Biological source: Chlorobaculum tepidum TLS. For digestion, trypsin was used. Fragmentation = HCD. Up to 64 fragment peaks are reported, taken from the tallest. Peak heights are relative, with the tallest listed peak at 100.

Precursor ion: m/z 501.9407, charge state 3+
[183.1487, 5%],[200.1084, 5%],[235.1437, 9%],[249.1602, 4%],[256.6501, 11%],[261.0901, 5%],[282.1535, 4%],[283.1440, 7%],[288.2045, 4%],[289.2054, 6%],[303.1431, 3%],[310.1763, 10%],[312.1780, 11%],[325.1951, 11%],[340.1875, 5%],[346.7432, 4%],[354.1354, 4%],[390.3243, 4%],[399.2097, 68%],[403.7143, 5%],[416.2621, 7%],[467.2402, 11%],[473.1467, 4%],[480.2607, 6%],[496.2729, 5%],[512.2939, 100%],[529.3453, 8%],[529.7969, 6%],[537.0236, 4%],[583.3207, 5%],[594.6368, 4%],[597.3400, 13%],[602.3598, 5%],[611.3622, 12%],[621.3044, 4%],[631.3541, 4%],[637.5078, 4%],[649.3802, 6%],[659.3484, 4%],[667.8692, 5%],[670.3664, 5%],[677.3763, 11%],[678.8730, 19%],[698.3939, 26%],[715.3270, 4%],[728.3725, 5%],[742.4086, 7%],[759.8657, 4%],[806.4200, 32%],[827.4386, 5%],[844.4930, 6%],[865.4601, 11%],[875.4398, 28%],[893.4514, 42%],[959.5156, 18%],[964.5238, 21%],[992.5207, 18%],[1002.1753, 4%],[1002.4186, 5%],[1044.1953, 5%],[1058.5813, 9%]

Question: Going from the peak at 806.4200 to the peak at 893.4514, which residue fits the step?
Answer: Delta = 87.0314; match: serine (S) (residue mass 87.0320).

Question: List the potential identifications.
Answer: FYRPLESVLSHR
Confidence: 0.99
Next best: none

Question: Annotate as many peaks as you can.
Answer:
* 200.1084 = y(3)++
* 256.6501 = y(4)++
* 283.1440 = a(2)+
* 312.1780 = y(2)+
* 340.1875 = internal PLE
* 399.2097 = y(3)+
* 403.7143 = b(6)++
* 467.2402 = b(3)+
* 512.2939 = y(4)+
* 597.3400 = y(10)++
* 611.3622 = y(5)+
* 649.3802 = a(5)+
* 677.3763 = b(5)+
* 678.8730 = y(11)++
* 698.3939 = y(6)+
* 806.4200 = b(6)+
* 827.4386 = y(7)+
* 865.4601 = a(7)+
* 875.4398 = b(7)-H2O+
* 893.4514 = b(7)+
* 964.5238 = a(8)+
* 992.5207 = b(8)+

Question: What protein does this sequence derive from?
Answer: DNA topoisomerase 1 (topA, Q8KGB3), residues 574 to 585.

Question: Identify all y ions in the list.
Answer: y2, y3, y4, y5, y6, y7, y10 and y11.